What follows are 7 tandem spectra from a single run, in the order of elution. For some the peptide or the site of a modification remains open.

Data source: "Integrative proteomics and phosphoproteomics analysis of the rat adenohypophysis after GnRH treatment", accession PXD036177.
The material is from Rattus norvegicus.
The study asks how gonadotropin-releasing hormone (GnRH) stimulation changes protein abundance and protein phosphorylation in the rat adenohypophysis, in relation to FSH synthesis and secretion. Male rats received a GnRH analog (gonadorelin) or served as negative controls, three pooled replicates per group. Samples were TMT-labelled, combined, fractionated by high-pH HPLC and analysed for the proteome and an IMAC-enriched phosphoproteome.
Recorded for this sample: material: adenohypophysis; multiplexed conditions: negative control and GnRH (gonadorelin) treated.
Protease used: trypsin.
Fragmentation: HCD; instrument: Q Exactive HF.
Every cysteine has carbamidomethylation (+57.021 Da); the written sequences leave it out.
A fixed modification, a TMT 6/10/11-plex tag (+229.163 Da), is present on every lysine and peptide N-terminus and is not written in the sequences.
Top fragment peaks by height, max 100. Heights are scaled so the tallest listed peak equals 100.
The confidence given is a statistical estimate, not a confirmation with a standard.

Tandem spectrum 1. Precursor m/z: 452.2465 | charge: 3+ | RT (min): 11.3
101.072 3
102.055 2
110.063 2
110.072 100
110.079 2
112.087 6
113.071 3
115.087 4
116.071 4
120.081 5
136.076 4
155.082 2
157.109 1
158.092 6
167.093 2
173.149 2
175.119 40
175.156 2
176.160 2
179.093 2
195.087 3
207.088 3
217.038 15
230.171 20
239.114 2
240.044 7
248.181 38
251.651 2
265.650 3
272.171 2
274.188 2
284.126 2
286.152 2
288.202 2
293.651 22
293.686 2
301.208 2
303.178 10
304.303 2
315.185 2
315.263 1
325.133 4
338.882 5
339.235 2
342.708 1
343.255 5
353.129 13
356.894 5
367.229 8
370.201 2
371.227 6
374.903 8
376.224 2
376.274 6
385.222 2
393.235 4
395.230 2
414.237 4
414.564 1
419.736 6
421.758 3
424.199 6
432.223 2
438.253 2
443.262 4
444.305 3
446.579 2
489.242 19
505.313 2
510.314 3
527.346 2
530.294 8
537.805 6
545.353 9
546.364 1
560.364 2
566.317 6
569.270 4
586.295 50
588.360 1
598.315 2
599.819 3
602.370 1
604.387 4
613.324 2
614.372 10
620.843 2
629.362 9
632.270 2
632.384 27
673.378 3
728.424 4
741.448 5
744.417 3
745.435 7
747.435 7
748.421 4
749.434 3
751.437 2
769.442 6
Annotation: 175.119 -> y1 +R, 303.178 -> y2 +Q, 432.223 -> y3 +E, 489.242 -> y4 +G, 586.295 -> y5 +P, 293.651 -> y5²⁺, 343.255 -> b1 +L, 444.305 -> b2 +T, 545.353 -> b3 +T, 632.384 -> b4 +S, 769.442 -> b5 +H, 385.222 -> b5²⁺, 157.109 -> y1-H2O, 158.092 -> y1-NH3, 286.152 -> y2-NH3, 569.270 -> y5-NH3, 527.346 -> b3-H2O, 614.372 -> b4-H2O, 751.437 -> b5-H2O, 315.263 -> a1, 604.387 -> a4, 741.448 -> a5, 155.082 -> PG internal, 284.126 -> PGE internal, 101.072 -> imm. Q, 102.055 -> imm. E, 110.072 -> imm. H, 112.087 -> imm. R-NH3, 230.171 -> cleaved tag
Likeliest peptide: LTTSHPGEQR (confidence 0.90)
Precursor error: -2.0 ppm

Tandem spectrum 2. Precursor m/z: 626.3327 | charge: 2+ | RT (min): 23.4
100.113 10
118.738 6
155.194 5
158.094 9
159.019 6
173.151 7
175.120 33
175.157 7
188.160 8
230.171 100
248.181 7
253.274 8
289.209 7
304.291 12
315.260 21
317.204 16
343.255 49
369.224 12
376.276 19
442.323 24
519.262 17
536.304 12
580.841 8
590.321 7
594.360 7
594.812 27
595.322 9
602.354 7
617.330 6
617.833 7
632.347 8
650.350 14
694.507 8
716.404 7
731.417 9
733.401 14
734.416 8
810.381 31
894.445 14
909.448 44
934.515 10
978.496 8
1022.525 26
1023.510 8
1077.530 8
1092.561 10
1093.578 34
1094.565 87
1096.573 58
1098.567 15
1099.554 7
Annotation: 175.120 -> y1 +R, 733.401 -> y6, 317.204 -> b1 +S, 519.262 -> b3 +SD, 632.347 -> b4 +I, 731.417 -> b5 +V, 978.496 -> b7 +SC, 158.094 -> y1-NH3, 289.209 -> a1, 617.330 -> p-H2O²⁺, 230.171 -> cleaved tag, 617.833 -> p-H2O²⁺ iso1
Likeliest peptide: SSDIVSCVR (confidence 0.99)
Precursor error: +1.3 ppm

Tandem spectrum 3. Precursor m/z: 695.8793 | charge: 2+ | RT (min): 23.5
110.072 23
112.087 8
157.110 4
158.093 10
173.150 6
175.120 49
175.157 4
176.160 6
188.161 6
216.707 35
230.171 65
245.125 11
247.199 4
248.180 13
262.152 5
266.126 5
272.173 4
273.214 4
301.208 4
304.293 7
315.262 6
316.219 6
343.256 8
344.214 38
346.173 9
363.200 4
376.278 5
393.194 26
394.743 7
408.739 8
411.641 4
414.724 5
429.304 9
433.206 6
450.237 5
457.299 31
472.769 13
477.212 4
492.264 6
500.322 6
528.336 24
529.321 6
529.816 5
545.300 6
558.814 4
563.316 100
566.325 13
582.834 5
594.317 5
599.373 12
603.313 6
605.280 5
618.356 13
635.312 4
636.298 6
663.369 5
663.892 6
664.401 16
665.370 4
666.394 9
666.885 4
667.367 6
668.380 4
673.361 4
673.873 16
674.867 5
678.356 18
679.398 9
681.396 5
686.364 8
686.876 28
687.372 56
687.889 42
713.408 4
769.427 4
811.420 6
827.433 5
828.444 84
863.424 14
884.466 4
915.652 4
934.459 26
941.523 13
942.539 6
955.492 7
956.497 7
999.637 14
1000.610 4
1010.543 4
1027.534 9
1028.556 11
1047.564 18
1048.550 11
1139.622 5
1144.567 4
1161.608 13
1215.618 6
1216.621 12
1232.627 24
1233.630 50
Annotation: 175.120 -> y1 +R, 262.152 -> y2 +S, 363.200 -> y3 +T, 450.237 -> y4 +S, 563.316 -> y5 +L, 863.424 -> y8 +AND, 934.459 -> y9 +A, 344.214 -> b1 +N, 457.299 -> b2 +L, 528.336 -> b3 +A, 599.373 -> b4 +A, 828.444 -> b6 +ND, 941.523 -> b7 +L, 1028.556 -> b8 +S, 157.110 -> y1-H2O, 158.093 -> y1-NH3, 245.125 -> y2-NH3, 346.173 -> y3-NH3, 433.206 -> y4-NH3, 545.300 -> y5-H2O, 811.420 -> b6-NH3, 1010.543 -> b8-H2O, 316.219 -> a1, 429.304 -> a2, 686.876 -> p-H2O²⁺, 687.372 -> p-NH3²⁺, 112.087 -> imm. R-NH3, 230.171 -> cleaved tag
Likeliest peptide: NLAANDLSTSR (confidence 0.99)
Precursor error: +1.8 ppm

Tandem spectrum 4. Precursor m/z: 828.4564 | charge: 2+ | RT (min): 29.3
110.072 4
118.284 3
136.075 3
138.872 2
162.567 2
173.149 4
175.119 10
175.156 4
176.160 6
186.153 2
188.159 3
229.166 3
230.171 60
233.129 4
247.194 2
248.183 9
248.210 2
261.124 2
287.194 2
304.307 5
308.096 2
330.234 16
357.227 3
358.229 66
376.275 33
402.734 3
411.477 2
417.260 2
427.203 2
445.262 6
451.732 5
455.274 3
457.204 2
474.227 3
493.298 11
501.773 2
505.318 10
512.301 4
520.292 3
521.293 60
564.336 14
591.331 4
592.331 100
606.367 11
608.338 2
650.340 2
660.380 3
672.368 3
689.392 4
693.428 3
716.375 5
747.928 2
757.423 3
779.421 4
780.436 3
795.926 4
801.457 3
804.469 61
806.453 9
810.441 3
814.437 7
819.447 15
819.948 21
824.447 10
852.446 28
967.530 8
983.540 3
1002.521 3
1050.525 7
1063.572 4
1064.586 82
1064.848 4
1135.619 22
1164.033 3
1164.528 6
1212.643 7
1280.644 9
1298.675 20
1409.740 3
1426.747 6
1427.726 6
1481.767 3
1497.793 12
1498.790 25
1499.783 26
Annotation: 376.275 -> y1 +K, 505.318 -> y2 +E, 606.367 -> y3 +T, 804.469 -> y5 +PT, 402.734 -> y5²⁺, 967.530 -> y6 +Y, 1064.586 -> y7 +P, 1135.619 -> y8 +A, 1298.675 -> y9 +Y, 358.229 -> b1 +Q, 521.293 -> b2 +Y, 592.331 -> b3 +A, 689.392 -> b4 +P, 852.446 -> b5 +Y, 1280.644 -> b9, 330.234 -> a1, 493.298 -> a2, 564.336 -> a3, 824.447 -> a5, 819.447 -> p-H2O²⁺, 819.948 -> p-NH3²⁺, 233.129 -> PY-CO internal, 261.124 -> PY internal, 136.075 -> imm. Y, 230.171 -> cleaved tag
Likeliest peptide: QYAPYPTTEK (confidence 0.99)
Precursor error: +0.6 ppm

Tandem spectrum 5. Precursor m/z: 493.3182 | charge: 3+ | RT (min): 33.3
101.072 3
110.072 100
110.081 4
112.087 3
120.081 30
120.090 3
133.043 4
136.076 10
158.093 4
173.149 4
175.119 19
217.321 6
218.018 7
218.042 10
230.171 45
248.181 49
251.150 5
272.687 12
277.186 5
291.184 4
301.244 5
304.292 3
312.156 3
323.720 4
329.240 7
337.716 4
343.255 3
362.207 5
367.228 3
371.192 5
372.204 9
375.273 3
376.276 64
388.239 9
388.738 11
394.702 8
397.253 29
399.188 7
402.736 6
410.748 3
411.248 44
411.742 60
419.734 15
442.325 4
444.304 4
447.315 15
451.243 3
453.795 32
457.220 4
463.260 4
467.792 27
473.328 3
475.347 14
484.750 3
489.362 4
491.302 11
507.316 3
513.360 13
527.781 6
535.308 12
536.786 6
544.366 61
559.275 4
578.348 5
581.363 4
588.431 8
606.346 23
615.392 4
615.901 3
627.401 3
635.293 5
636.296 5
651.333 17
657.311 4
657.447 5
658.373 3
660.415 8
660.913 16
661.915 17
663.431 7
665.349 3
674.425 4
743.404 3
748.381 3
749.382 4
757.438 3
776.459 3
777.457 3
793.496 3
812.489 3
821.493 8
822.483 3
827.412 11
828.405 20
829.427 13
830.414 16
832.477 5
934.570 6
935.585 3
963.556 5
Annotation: 376.276 -> y1 +K, 447.315 -> y2 +A, 544.366 -> y3 +P, 272.687 -> y3²⁺, 467.792 -> b6²⁺, 507.316 -> b7-H2O²⁺, 110.072 -> imm. H, 112.087 -> imm. R-NH3, 230.171 -> cleaved tag
Likeliest peptide: NLLAHRPAK (confidence 0.30); alternatively something unlisted (confidence 0.70)
Further peaks fit a co-eluting peptide: GTFAHLSELHCDK/4 at m/z 494.01, with 388.239 -> b2, 491.302 -> y2, 535.308 -> b3, 606.346 -> b4, 651.333 -> y3, 743.404 -> b5

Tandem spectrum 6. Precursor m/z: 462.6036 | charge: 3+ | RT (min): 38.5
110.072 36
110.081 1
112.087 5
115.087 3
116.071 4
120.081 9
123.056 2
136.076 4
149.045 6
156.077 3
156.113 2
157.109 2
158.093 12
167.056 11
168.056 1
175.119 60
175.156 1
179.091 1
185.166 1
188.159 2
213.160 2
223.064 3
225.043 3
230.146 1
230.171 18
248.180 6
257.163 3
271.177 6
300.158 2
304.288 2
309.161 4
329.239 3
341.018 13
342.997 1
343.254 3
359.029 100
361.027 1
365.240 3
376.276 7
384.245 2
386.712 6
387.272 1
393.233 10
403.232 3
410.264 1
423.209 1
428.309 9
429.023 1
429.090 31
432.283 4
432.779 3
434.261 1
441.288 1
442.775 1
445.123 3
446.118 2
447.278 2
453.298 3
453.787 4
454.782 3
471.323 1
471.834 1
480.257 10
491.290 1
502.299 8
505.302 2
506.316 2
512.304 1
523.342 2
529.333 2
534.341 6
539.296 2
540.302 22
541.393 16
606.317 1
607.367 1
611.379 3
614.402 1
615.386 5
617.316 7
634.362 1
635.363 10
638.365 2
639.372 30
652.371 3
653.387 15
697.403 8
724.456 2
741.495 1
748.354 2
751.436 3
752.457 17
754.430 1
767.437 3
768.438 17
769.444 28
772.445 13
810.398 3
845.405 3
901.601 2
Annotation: 175.119 -> y1 +R, 480.257 -> y4 +SFA, 617.316 -> y5 +H, 309.161 -> y5²⁺, 748.354 -> y6 +M, 845.405 -> y7 +P, 423.209 -> y7²⁺, 329.239 -> b1 +V, 428.309 -> b2 +V, 541.393 -> b3 +L, 157.109 -> y1-H2O, 158.093 -> y1-NH3, 300.158 -> y5-H2O²⁺, 110.072 -> imm. H, 112.087 -> imm. R-NH3, 120.081 -> imm. F, 230.171 -> cleaved tag
Likeliest peptide: VVLPMHSFAR (confidence 0.99)
Precursor error: +2.7 ppm
Further peaks fit a co-eluting peptide: YLEHLVIDR/3 at m/z 462.94, with 403.232 -> y3, 502.299 -> y4, 506.316 -> b2, 615.386 -> y5, 635.363 -> b3

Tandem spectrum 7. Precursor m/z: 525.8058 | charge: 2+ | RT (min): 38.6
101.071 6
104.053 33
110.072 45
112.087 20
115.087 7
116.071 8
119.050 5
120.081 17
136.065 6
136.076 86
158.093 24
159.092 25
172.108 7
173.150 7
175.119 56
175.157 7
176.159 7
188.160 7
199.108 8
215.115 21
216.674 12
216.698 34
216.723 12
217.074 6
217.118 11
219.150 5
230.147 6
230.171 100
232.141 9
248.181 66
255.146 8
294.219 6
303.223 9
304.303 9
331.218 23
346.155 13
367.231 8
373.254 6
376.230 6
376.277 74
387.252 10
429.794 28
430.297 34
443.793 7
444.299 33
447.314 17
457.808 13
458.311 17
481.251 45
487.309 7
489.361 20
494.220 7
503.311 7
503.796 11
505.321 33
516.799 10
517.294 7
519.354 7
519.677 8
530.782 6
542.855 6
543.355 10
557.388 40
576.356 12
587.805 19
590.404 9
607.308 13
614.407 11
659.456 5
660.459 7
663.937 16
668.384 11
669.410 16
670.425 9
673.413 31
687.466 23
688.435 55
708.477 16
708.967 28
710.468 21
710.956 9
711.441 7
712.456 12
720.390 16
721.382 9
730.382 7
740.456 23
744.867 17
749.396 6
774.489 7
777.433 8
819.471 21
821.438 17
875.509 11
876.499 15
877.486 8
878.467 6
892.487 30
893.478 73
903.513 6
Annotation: 175.119 -> y1 +R, 232.141 -> y2 +G, 494.220 -> y4 +MM, 607.308 -> y5 +L, 720.390 -> y6 +I, 331.218 -> b1 +T, 444.299 -> b2 +I, 557.388 -> b3 +L, 688.435 -> b4 +M, 819.471 -> b5 +M, 876.499 -> b6 +G, 158.093 -> y1-NH3, 215.115 -> y2-NH3, 346.155 -> y3-NH3, 670.425 -> b4-H2O, 303.223 -> a1, 516.799 -> p-H2O²⁺, 517.294 -> p-NH3²⁺, 104.053 -> imm. M, 112.087 -> imm. R-NH3, 230.171 -> cleaved tag
Likeliest peptide: TILMMGR (confidence 0.99)
Precursor error: +4.0 ppm